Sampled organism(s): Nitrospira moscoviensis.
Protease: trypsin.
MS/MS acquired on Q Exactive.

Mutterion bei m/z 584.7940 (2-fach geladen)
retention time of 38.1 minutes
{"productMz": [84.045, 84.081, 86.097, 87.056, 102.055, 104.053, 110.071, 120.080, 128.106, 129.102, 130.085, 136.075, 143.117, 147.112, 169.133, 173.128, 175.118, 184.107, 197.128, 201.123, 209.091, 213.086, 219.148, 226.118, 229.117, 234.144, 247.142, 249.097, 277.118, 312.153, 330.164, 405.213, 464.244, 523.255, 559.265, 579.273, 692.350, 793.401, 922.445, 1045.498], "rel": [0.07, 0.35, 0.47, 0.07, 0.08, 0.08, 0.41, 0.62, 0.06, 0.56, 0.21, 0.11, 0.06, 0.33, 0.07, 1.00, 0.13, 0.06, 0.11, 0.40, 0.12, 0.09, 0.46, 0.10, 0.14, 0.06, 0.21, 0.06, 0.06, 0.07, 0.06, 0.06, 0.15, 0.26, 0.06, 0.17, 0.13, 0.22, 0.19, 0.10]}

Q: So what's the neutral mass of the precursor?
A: Subtract 1.00728 from the m/z and multiply the result by 2: 1167.573 Da.

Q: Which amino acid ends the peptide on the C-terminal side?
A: That is arginine (R).

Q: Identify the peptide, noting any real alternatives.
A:
- VFETLDTTSR (firm, 99%)

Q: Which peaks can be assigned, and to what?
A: 84.045 E-H2O immonium | 86.097 L/I immonium | 102.055 E immonium | 120.080 F immonium | 175.118 y1 | 219.148 a2 | 247.142 b2 | 312.153 int(TLD-H2O) | 330.164 int(TLD) | 464.244 y4 | 579.273 y5 | 692.350 y6 | 793.401 y7 | 922.445 y8

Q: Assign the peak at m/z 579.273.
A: You are looking at y5 at m/z 579.273, which corresponds to the last 5 residues (DTTSR), charge 1+.